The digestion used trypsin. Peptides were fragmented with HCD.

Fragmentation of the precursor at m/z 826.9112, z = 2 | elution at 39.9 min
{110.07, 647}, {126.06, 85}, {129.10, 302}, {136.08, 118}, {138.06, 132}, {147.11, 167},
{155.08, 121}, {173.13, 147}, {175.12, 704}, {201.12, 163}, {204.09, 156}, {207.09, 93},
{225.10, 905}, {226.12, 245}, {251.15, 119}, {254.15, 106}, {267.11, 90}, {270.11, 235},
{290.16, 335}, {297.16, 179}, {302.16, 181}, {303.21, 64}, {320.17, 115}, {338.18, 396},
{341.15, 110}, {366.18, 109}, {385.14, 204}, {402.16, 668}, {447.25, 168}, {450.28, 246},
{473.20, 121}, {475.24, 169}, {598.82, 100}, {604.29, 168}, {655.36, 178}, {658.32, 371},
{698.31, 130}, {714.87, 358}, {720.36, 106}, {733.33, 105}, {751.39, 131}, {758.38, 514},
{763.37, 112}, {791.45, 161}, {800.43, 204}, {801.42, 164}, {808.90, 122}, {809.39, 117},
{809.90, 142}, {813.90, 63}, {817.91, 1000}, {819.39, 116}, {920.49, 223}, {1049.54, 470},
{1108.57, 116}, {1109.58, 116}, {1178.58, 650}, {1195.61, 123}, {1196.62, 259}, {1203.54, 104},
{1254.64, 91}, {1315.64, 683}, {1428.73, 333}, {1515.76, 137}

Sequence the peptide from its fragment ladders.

The precursor's neutral mass is 1651.808 Da, given m/z 826.9112 and charge 2+.

y series, read from the C-terminus, beginning at water plus a proton (19.018):
y1 175.12: +156.10 = R
y2 303.21: +128.09 = K
y3 450.28: +147.07 = F
y? 791.45: +341.17 = a gap, left open
y? 920.49: +129.04 = E
y? 1049.54: +129.05 = E
y? 1178.58: +129.04 = E
y? 1315.64: +137.06 = H
y? 1428.73: +113.09 = L/I
y? 1515.76: +87.03 = S
Taking the last y ion from MH+ leaves 137.06 = H

Beginning at a proton (1.007), read the b ions from the N-terminus:
b2 225.10: +224.09 = a gap that could be H + S
b3 338.18: +113.08 = L/I
b4 475.24: +137.06 = H
b5 604.29: +129.05 = E
b6 733.33: +129.04 = E
b? 1203.54: +470.21 = a gap, left open
Remaining mass between the last b ion and MH+ - H2O: 431.26 = a gap, left open

Reading, N- to C-terminus: HSLHEEE{341.17}FKR (unresolved stretches are given as masses). I and L are not distinguished.

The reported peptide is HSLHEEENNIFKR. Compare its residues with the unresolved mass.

341.17 = NNI (calculated 341.170)
Whole peptide: calculated 1651.807 Da, measured 1651.808.

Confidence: 99%
Peaks accounted for: 110.07 [imm H], 173.13 [internal SL-CO], 175.12 [y1], 201.12 [internal SL], 207.09 [b2-H2O], 225.10 [b2], 251.15 [internal LH], 267.11 [internal HE], 303.21 [y2], 320.17 [b3-H2O], 338.18 [b3], 447.25 [a4], 450.28 [y3], 475.24 [b4], 604.29 [b5], 658.32 [y10²⁺], 714.87 [y11²⁺], 733.33 [b6], 758.38 [y12²⁺], 791.45 [y6], 817.91 [parent-H2O²⁺], 920.49 [y7], 1049.54 [y8], 1178.58 [y9], 1203.54 [b10], 1315.64 [y10], 1428.73 [y11], 1515.76 [y12]